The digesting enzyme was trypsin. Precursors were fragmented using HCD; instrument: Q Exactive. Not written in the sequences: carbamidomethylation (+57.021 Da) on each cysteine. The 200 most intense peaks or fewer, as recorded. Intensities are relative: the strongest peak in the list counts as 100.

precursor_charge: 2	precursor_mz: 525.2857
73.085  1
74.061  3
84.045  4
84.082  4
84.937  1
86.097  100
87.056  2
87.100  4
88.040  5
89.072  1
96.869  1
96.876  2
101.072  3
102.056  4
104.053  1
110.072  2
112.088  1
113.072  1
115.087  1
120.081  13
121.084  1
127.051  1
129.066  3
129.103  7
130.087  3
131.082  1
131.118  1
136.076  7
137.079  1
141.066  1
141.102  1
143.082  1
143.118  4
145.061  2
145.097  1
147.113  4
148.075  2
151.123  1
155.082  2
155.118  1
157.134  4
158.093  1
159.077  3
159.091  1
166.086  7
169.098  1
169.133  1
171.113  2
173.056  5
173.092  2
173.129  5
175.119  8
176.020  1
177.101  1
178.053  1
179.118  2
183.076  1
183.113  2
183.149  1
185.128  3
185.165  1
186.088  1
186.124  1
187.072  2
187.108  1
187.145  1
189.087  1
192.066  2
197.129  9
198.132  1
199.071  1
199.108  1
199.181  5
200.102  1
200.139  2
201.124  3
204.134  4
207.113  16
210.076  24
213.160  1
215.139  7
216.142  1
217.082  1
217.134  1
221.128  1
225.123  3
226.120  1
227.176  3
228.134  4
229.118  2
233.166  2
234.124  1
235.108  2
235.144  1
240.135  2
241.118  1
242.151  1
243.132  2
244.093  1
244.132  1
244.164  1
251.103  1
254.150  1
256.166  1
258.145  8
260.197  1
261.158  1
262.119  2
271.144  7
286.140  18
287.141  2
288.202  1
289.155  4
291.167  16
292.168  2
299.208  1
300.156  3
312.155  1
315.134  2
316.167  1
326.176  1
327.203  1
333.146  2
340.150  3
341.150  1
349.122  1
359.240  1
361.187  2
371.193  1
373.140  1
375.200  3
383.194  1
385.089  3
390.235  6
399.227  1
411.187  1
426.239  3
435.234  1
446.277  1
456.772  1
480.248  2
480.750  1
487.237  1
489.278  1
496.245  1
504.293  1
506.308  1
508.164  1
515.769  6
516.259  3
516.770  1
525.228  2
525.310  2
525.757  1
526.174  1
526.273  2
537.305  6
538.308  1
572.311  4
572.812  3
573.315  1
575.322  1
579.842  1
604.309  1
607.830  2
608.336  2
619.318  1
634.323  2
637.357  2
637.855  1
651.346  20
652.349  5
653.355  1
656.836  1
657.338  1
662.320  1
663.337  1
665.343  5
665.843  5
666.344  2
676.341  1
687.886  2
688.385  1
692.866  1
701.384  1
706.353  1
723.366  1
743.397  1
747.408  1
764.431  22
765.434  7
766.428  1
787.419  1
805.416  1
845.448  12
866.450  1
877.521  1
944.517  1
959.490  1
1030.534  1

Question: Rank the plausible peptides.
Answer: DGLLNFVSGK (prob. 0.99)

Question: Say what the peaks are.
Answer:
86.097,immonium L/I
764.431,y7
651.346,y6
286.140,b3
291.167,y3
120.081,immonium F
258.145,a3
765.434,y7 M+1
129.103,y1-H2O
537.305,y5
390.235,y4
652.349,y6 M+1
173.056,b2
199.181,LL-CO internal
88.040,a1
204.134,y2
87.100,immonium L/I M+1
84.082,immonium K-NH3
147.113,y1
143.118,GL-CO internal
228.134,LN internal
375.200,LNF internal
227.176,LL internal
130.087,y1-NH3
634.323,y6-NH3
171.113,GL internal
145.061,a2
200.139,LN-CO internal
287.141,b3 M+1
87.056,immonium N
262.119,NF internal
361.187,NFV internal
292.168,y3 M+1
877.521,y8
399.227,b4
538.308,y5 M+1
226.120,VSG-H2O internal
187.108,y2-NH3
186.124,y2-H2O
653.355,y6 M+2
496.245,b5-NH3
234.124,NF-CO internal
121.084,immonium F M+1
747.408,y7-NH3
244.132,VSG internal
326.176,y6^2

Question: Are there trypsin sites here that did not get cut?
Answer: No missed cleavages.

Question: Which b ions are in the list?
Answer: b2, b3 and b4.